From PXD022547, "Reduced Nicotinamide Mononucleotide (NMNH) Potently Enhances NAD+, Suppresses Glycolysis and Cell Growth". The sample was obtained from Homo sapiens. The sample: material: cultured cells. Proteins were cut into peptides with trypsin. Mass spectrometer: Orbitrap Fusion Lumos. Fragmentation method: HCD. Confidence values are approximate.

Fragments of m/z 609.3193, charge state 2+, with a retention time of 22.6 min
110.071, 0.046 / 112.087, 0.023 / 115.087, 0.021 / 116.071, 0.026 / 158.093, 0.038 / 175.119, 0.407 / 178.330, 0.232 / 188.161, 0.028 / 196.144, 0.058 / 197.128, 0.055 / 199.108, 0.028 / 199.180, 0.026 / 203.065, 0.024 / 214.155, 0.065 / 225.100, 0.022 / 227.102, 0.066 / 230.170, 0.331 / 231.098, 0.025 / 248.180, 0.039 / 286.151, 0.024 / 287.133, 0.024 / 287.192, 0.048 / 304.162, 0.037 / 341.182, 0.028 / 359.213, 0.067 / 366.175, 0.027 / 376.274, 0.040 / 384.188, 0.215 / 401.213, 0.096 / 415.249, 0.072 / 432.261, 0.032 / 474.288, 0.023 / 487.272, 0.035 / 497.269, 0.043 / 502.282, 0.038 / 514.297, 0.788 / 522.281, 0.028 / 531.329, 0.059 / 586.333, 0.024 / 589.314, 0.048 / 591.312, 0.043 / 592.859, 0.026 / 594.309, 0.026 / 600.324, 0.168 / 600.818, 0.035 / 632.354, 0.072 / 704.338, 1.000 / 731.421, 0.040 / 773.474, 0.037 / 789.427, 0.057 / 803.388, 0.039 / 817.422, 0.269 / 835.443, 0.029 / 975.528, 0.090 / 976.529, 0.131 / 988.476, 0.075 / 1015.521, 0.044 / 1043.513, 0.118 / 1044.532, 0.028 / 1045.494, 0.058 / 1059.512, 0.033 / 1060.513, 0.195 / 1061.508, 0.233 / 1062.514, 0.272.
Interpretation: [TMT6plex]-GQSSDLPER, very strong
Elemental formula: C47[13C]4H85N14[15N]O19
Calculated mass: 1216.6251 Da
Precursor mass error: -0.8 ppm
Explained intensity: 60%
Bond coverage: 8 of 8
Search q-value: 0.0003
Source protein: Actin-related protein 8 (ACTR8, Q9H981)
Residues: 457-465
Interpreted peaks: 704.338 (b5), 514.297 (y4), 175.119 (y1), 230.170 (cleaved tag), 817.422 (b6), 384.188 (y3-NH3), 1043.513 (b8), 401.213 (y3), 415.249 (b2), 227.102 (int(PE)), 789.427 (a6), 287.192 (b1), 589.314 (b4), 1015.521 (a8), 497.269 (y4-NH3), 803.388 (y7), 502.282 (b3), 158.093 (y1-NH3), 304.162 (y2), 199.108 (int(PE-CO)), 287.133 (y2-NH3), 203.065 (int(SD)), 286.151 (y2-H2O), 474.288 (a3), 112.087 (R-NH3 immonium)